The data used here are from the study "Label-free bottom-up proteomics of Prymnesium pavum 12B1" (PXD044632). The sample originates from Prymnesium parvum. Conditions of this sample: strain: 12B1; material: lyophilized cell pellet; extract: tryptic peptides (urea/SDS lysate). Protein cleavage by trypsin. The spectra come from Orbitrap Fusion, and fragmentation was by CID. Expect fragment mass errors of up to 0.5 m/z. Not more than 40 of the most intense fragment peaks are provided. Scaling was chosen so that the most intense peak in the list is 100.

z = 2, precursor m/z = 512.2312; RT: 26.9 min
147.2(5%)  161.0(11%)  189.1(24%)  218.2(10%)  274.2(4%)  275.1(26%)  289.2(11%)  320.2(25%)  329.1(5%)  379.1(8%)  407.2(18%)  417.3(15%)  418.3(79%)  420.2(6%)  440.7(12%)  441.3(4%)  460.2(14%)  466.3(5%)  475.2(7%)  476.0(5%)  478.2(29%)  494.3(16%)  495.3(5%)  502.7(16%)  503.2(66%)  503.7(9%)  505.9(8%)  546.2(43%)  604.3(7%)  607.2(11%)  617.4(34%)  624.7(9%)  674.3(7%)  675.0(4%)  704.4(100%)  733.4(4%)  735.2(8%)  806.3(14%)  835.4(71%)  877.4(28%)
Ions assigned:
147.2 y1
218.2 y2
289.2 y3
417.3 y4
546.2 y5
617.4 y6
704.4 y7
835.4 y8
418.3 y8(2+)
189.1 b2
320.2 b3
407.2 b4
478.2 b5
607.2 b6
735.2 b7
806.3 b8
877.4 b9
460.2 b5-H2O
161.0 a2
379.1 a4
503.2 parent-H2O(2+)
Interpretation: GMMSAEQAAK (prob. 0.99)
Molecular formula: C40H70N12O15S2 | Mass error: -4.5 ppm | Intensity explained: 80% | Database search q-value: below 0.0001 | Stretches of unproven order: G1-M2